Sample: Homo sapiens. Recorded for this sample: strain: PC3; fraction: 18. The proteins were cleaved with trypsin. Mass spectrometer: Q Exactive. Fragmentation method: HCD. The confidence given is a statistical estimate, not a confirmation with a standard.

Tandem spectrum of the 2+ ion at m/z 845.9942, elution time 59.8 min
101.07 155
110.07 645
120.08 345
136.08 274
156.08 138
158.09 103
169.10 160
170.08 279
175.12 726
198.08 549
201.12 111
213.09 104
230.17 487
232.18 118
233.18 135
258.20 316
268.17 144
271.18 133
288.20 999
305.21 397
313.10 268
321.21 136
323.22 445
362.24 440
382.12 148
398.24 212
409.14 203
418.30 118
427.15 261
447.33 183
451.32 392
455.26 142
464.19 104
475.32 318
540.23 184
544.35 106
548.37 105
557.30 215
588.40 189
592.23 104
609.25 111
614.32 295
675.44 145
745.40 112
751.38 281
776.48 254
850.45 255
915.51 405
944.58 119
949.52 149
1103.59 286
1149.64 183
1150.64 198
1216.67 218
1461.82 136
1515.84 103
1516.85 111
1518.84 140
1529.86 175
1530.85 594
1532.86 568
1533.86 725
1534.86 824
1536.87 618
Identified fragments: 175.12 is y1 +R | 288.20 is y2 +I | 915.51 is y8 | 1103.59 is y10 +ST | 1216.67 is y11 +L | 362.24 is b1 +(+304.21)-G | 475.32 is b2 +I | 588.40 is b3 +L | 675.44 is b4 +S | 776.48 is b5 +T | 944.58 is b7 +PA | 158.09 is y1-NH3 | 271.18 is y2-NH3 | 447.33 is a2 | 268.17 is internal-PAV | 305.21 is intact tag
Best match: (+304.21)-GILSTPAVSC(+57.02)IIR (confidence 99%)
Precursor mass error: -2.0 ppm
Explained intensity: 29%
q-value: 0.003
Observed mass: 1689.974 Da
Termini: one end was not made by the enzyme
Residues whose order the peaks leave open: P6-A7, V8-I11